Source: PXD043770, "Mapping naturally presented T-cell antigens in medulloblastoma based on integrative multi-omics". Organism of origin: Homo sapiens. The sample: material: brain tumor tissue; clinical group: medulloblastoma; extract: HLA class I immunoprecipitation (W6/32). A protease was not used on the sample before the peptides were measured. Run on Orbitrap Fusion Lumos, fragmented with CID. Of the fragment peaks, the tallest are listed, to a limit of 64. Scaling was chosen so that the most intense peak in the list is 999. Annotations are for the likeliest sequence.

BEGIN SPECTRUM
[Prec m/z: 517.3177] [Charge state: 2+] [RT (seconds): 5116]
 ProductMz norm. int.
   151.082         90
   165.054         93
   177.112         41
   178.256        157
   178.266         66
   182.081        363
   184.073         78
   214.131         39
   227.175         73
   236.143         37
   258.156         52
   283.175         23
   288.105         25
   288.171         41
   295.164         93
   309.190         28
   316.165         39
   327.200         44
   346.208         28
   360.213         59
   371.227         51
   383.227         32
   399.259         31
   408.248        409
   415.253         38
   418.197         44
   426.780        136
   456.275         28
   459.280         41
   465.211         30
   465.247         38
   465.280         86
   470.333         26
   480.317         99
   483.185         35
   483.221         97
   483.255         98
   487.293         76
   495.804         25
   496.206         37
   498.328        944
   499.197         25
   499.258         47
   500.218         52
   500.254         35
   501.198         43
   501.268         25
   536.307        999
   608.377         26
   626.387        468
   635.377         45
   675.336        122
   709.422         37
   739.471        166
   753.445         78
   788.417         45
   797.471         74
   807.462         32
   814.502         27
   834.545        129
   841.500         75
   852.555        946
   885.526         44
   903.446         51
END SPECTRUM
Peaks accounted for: y1 182.081, y2 295.164, y3 408.248, y4 536.307, y5 635.377, y7 807.462, b2 227.175, b4 399.259, b5 498.328, b6 626.387, b7 739.471, b8 852.555, b5-H2O 480.317, b6-H2O 608.377, b8-H2O 834.545, a5 470.333
Likeliest peptide: LLTAVQLLY (almost certain)
Formula: C50H84N10O13
Error: -1.0 ppm
Share of listed intensity explained: 65%
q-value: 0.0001
Observed mass: 1032.621 Da
Residues the ladder does not order: T3-A4